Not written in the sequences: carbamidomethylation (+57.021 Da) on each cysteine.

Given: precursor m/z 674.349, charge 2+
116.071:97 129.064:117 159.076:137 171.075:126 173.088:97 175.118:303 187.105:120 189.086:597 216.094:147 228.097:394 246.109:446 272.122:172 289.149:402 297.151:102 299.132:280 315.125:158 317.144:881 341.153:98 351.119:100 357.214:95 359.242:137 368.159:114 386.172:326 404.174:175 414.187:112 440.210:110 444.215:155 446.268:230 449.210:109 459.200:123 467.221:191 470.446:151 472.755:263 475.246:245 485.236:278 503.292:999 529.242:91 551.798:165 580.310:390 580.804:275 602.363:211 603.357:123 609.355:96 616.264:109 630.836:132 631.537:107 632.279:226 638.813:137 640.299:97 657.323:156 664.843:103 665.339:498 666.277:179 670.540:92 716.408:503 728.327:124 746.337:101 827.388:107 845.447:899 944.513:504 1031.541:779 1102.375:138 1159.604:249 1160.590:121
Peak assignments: 129.064 is GA internal; 159.076 is TG internal; 171.075 is b2-H2O; 175.118 is y1; 189.086 is b2; 228.097 is b3-H2O; 246.109 is b3; 289.149 is a4; 299.132 is b4-H2O; 317.144 is b4; 357.214 is VGSL internal; 359.242 is y3; 386.172 is b5-H2O; 404.174 is b5; 446.268 is y4; 472.755 is y9^2; 485.236 is b6-H2O; 503.292 is y5; 551.798 is y11^2; 580.310 is y12^2; 602.363 is y6; 630.836 is y13^2; 632.279 is b7; 665.339 is precursor-H2O^2; 716.408 is y7; 728.327 is b8-H2O; 746.337 is b8; 827.388 is b9-H2O; 845.447 is y8; 944.513 is y9; 1031.541 is y10; 1159.604 is y12
Proposed peptide: STGASVENVGSLAR, 99%
Chemical formula: C54H94N18O22
Intensity explained: 72%
Taxon: Haloferax mediterranei
Residues the ladder does not order: L12-A13

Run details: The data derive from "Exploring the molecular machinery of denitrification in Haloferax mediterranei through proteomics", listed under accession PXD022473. The sample material stems from Haloferax mediterranei ATCC 33500. Experimental condition: strain: R-4 (ATCC 33500); material: membrane fraction (detergent micelles); genotype: wild type; treatment: anaerobic with 50 mM nitrate (denitrifying); time: 6 days anaerobic incubation; medium: 20% salt water with 0.5% yeast extract; extract: Triton X-100 solubilised membrane proteins; method: reversed-phase peptide LC, positive ESI QTOF, Auto MS/MS. The peptides result from digestion with trypsin. Method used for fragmentation: CID.